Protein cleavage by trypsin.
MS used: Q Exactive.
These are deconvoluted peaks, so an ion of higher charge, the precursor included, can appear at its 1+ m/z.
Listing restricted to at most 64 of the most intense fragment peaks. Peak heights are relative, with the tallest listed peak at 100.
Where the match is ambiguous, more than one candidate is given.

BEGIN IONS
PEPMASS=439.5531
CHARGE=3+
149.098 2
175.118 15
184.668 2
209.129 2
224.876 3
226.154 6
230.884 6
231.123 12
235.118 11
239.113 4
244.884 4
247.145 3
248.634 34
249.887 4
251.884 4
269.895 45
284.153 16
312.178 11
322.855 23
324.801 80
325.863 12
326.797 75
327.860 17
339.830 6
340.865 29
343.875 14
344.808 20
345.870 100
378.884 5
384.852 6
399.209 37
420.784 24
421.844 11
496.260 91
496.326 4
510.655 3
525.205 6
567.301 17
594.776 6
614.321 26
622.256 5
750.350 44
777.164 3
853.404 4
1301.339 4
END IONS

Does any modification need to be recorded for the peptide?
None.

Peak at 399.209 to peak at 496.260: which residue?
With a residue mass of 97.053, proline (P) matches the gap of 97.051.

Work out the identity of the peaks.
- 175.118: y1 +R
- 312.178: y2 +H
- 399.209: y3 +S
- 496.260: y4 +P
- 248.634: y4^2
- 567.301: y5 +A
- 284.153: y5^2
- 594.776: y11^2
- 226.154: b2 +KP
- 750.350: b7
- 209.129: b2-NH3
- 622.256: int(PHTNGD)

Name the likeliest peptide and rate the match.
KPHTNGDAPSHR - very high, 99%

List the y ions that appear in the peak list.
y1, y2, y3, y4, y5 and y11.

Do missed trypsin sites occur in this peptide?
Zero missed sites.

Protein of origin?
TBC1 domain family member 15 (TBC1D15, Q8TC07), residues 109 to 120.